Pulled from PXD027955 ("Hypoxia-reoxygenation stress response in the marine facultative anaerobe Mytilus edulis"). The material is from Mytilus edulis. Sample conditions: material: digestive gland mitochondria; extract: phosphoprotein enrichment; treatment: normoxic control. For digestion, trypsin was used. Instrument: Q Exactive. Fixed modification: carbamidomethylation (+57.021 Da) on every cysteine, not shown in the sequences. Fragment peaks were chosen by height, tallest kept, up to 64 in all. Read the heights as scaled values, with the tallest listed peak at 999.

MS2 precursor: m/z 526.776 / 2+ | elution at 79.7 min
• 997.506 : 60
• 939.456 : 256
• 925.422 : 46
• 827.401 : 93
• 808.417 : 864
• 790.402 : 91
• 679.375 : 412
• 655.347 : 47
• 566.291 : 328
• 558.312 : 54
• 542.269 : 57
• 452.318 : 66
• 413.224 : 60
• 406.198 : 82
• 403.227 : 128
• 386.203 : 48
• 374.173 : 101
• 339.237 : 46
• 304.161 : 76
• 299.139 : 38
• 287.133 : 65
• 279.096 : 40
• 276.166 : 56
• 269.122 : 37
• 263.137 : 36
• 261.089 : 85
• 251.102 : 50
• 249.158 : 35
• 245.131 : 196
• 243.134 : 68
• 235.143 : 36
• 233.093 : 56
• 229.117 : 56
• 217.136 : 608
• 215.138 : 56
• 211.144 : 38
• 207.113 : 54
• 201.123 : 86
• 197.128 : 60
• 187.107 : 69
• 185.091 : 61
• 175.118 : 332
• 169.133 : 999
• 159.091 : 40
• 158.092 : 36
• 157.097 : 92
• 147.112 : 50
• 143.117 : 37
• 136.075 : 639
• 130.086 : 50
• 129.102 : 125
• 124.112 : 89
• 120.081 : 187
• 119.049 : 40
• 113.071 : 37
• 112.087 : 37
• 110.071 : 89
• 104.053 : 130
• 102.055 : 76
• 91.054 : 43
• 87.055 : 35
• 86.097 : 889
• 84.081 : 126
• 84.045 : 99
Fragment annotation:
y1: 175.118
y2: 304.161
y3: 403.227
y4: 566.291
y5: 679.375
y6: 808.417
y7: 939.456
b2: 245.131
b3: 374.173
y1-NH3: 158.092
y2-NH3: 287.133
y3-NH3: 386.203
y6-H2O: 790.402
a2: 217.136
internal VE-CO: 201.123
internal EL-CO: 215.138
internal VE: 229.117
internal ME-CO: 233.093
internal YV-CO: 235.143
internal EL: 243.134
internal ME: 261.089
internal YV: 263.137
internal ELY: 406.198
immonium E-H2O: 84.045
immonium L/I: 86.097
immonium E: 102.055
immonium M: 104.053
immonium R-NH3: 112.087
immonium Y: 136.075
What it could be: {"LMELYVER": 0.99}
Modified residues: none; Elemental formula: C47H77N11O14S; Theoretical neutral mass: 1051.5372 Da; Intensity explained: 66%; Cleavages seen: 7 of 7; Observed mass: 1051.537 Da